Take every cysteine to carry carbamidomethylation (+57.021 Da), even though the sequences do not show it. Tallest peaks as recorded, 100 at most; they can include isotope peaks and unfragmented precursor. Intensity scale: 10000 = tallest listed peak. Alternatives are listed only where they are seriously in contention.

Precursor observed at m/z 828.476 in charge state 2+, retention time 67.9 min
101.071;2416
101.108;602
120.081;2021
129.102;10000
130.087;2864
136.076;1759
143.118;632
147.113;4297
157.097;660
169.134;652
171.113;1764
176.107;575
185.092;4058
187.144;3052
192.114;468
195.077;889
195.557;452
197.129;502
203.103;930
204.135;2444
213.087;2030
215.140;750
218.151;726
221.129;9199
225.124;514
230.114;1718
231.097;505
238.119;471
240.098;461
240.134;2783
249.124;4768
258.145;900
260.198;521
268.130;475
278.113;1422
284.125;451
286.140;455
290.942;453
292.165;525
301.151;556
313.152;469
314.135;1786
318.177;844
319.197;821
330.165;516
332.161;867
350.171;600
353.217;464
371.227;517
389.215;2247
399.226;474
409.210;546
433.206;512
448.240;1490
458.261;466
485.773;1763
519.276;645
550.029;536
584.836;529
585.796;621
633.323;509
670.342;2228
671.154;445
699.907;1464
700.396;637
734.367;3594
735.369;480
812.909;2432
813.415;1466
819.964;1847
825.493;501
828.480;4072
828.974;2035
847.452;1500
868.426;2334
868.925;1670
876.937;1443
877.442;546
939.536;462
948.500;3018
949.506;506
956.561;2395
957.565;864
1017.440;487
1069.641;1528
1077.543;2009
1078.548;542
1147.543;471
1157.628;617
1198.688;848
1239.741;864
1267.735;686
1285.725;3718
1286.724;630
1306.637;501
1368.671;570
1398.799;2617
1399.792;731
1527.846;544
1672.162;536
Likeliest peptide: KELSEIAQRIVANGK - firm
PTMs: none
Elemental formula: C71H126N22O23
Theoretical neutral mass: 1654.9366 Da
Explained intensity: 40%
Protein's organism: Mus musculus
Observed mass: 1654.937 Da
Peak labels: 147.113 (y1) | 204.135 (y2) | 318.177 (y3) | 389.215 (y4) | 956.561 (y9) | 1069.641 (y10) | 1198.688 (y11) | 1285.725 (y12) | 1398.799 (y13) | 699.907 (y13^2) | 1527.846 (y14) | 258.145 (b2) | 371.227 (b3) | 458.261 (b4) | 700.396 (b6) | 584.836 (b10^2) | 1267.735 (b11) | 129.102 (y1-H2O) | 130.087 (y1-NH3) | 301.151 (y3-NH3) | 939.536 (y9-NH3) | 240.134 (b2-H2O) | 353.217 (b3-H2O) | 101.108 (a1) | 1239.741 (a11) | 819.964 (parent-NH3^2) | 828.480 (parent^2) | 330.165 (int ELS) | 101.071 (immonium Q) | 957.565 (y9 iso1) | 1286.724 (y12 iso1) | 1399.792 (y13 iso1)

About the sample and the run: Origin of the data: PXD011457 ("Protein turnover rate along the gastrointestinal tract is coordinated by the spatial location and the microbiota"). Origin (species): Mus musculus. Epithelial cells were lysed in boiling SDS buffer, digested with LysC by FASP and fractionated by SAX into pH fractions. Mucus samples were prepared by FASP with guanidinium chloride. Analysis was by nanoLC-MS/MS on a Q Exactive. Conditions of this sample: fraction: SAX fraction pH 11. The spectra were recorded with HCD fragmentation.